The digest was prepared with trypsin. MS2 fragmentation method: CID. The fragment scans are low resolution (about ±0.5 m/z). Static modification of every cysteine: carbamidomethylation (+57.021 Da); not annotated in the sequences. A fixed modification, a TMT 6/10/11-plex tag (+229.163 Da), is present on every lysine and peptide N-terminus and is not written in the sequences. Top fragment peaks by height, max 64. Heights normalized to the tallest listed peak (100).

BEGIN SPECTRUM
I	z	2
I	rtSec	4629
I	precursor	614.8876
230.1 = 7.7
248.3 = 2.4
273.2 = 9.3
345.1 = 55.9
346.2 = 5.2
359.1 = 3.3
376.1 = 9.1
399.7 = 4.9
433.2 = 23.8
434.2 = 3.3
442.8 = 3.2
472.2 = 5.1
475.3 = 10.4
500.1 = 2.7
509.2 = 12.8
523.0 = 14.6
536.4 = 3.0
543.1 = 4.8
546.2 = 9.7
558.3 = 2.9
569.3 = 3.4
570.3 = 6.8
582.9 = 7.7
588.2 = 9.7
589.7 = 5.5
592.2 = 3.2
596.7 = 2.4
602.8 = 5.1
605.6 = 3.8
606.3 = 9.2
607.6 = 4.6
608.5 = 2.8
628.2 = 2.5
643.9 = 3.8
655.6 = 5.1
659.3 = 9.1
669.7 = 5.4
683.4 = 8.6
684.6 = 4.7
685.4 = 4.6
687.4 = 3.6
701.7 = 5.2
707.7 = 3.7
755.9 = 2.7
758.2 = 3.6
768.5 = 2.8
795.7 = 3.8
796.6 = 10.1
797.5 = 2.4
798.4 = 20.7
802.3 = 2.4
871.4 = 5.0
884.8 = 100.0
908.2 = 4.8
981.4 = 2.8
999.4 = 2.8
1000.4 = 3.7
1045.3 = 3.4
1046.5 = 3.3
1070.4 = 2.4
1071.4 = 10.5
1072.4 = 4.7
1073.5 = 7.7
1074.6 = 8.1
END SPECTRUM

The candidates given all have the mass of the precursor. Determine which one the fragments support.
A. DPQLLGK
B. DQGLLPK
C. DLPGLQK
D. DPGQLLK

Option: A; peptide: DPQLLGK. Matched b and y ions: 10 for A, 4 for B, 4 for C and 5 for D.

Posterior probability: 0.90
What each peak is: y6 = 884.8 | b1 = 345.1 | y2 = 433.2 | b5 = 796.6 | y3 = 546.2 | y1 = 376.1 | y4 = 659.3 | b4 = 683.4 | b3 = 570.3 | y1-NH3 = 359.1 | y2 13C = 434.2 | b5 13C = 797.5